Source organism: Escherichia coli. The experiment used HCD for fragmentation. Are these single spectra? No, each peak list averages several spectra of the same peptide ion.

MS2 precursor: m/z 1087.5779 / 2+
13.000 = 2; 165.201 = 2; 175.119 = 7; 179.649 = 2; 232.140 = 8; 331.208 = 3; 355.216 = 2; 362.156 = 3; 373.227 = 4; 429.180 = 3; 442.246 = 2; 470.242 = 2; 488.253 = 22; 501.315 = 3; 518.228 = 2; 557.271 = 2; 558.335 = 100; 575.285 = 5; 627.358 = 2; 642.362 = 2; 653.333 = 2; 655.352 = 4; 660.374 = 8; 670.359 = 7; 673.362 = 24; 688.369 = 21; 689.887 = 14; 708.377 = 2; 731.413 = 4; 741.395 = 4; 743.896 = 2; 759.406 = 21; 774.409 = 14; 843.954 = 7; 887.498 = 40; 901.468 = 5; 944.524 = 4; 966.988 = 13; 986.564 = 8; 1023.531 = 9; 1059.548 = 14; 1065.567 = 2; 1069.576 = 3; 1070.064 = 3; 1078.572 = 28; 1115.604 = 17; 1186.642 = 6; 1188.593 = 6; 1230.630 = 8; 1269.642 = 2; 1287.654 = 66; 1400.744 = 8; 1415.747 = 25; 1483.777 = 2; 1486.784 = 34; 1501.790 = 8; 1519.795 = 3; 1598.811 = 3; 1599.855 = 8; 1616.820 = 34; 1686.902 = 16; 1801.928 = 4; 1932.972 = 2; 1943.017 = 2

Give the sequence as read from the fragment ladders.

The precursor ion at m/z 1087.5779 carries charge 2+, so its neutral mass is 2173.141 Da.

y series, reading in from the C-terminus, initial value water plus a proton (19.018):
y1 175.119: +156.101 = R
y2 232.140: +57.021 = G
y3 331.208: +99.068 = V
y5 501.315: +170.107 = a gap that could be A + V, or G + L/I
y6 558.335: +57.020 = G
y7 673.362: +115.027 = a mass that would fit D
y8 774.409: +101.047 = T
y10 986.564: +212.155 = a gap that could be L/I + V
y11 1115.604: +129.040 = E
y12 1230.630: +115.026 = D
y14 1415.747: +185.117 = a gap that could be G + K
y15 1486.784: +71.037 = A
y16 1599.855: +113.071 = L/I
y17 1686.902: +87.047 = S
y18 1801.928: +115.026 = D
y19 1932.972: +131.044 = M
Whole peptide (MH+) minus the last y ion: 241.18 = a gap that could be K + L/I

The b ladder begins at 1.007 (a proton) and is read from the N-terminus:
b ion 373.227: +372.220 = an open gap
b ion 488.253: +115.026 = D
b ion 575.285: +87.032 = S
b ion 688.369: +113.084 = L/I
b ion 759.406: +71.037 = A
b ion 887.498: +128.092 = K
b ion 944.524: +57.026 = G
b ion 1059.548: +115.024 = D
b ion 1188.593: +129.045 = E
b ion 1287.654: +99.061 = V
b ion 1400.744: +113.090 = L/I
b ion 1501.790: +101.046 = T
b ion 1616.820: +115.030 = a mass that would fit D
b ion 1943.017: +326.197 = an open gap
Gap from the last b ion to MH+ - H2O: 213.12 = a gap that could be G + R, or N + V

From these steps alone: {241.18}MDSLAKGDEVLT{115.030}G{170.107}VGR. L is written for L/I.

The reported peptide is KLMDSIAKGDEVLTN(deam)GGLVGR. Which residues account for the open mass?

The gap of 241.18 is KL, calculated 241.179.
The gap of 115.030 is N(deam), calculated 115.027.
The gap of 170.107 is GL, calculated 170.106.
Peptide mass: 2173.141 Da (calculated).

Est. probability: 99%
Explained peaks:
175.119: y1
232.140: y2
331.208: y3
355.216: b3-H2O
373.227: b3
470.242: b4-H2O
488.253: b4
501.315: y5
557.271: b5-H2O
558.335: y6
575.285: b5
660.374: a6
670.359: b6-H2O
673.362: y7
688.369: b6
708.377: y14++
731.413: a7
741.395: b7-H2O
743.896: y15++
759.406: b7
774.409: y8
843.954: y17++
887.498: b8
901.468: y18++
944.524: b9
966.988: y19++
986.564: y10
1023.531: y20++
1059.548: b10
1078.572: precursor-H2O++
1115.604: y11
1188.593: b11
1230.630: y12
1269.642: b12-H2O
1287.654: b12
1400.744: b13
1415.747: y14
1483.777: b14-H2O
1486.784: y15
1501.790: b14
1598.811: b15-H2O
1599.855: y16
1616.820: b15
1686.902: y17
1801.928: y18
1932.972: y19
1943.017: b19